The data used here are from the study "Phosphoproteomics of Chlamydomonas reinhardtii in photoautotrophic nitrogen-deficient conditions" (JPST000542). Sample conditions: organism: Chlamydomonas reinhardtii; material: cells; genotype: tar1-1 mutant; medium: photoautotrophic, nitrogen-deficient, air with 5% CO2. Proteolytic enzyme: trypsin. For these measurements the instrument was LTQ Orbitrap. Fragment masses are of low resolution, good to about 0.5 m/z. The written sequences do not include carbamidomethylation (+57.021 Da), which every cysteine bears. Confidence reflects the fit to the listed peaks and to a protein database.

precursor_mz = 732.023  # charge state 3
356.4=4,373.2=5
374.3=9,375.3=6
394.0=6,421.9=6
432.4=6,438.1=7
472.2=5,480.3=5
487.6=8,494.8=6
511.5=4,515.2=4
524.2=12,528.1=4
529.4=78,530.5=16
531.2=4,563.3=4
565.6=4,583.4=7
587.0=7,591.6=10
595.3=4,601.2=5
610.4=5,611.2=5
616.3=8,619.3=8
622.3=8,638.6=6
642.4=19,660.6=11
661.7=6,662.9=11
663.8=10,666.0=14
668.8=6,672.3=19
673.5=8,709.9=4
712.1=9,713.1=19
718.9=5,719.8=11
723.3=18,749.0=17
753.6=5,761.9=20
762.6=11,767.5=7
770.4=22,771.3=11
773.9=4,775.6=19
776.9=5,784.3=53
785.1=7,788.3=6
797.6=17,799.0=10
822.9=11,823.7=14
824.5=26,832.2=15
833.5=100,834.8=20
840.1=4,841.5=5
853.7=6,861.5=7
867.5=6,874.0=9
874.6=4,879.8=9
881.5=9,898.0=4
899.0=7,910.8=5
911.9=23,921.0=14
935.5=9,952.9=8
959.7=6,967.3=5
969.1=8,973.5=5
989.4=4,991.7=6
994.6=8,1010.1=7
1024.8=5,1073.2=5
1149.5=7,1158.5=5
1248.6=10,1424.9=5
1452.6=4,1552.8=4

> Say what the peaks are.
432.4	y4
529.4	y5
642.4	y6
770.4	y7
841.5	y8
761.9	y15^2
797.6	y16^2
911.9	y19^2
672.3	b9
1149.5	b14
1552.8	b18
776.9	b18^2
833.5	b19^2
799.0	y17-H3PO4^2
784.3	b19-H3PO4^2
861.5	b21-H3PO4^2
713.1	b17^2 or y15-H3PO4^2
824.5	b19-H2O^2 or y8-NH3
530.5	y5 isotope
673.5	b9 isotope
771.3	y7 isotope

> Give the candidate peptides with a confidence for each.
AAASAGATAPAAS(+79.97)AGFAQLPGSLR (95%)

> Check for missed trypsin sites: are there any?
No.

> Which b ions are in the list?
b9, b14, b18 and b19.

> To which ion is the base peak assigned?
The peak at m/z 833.5 belongs to b19^2, i.e. the first 19 residues (AAASAGATAPAASAGFAQL), charge 2+.

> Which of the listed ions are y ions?
y4, y5, y6, y7, y8, y15, y16 and y19.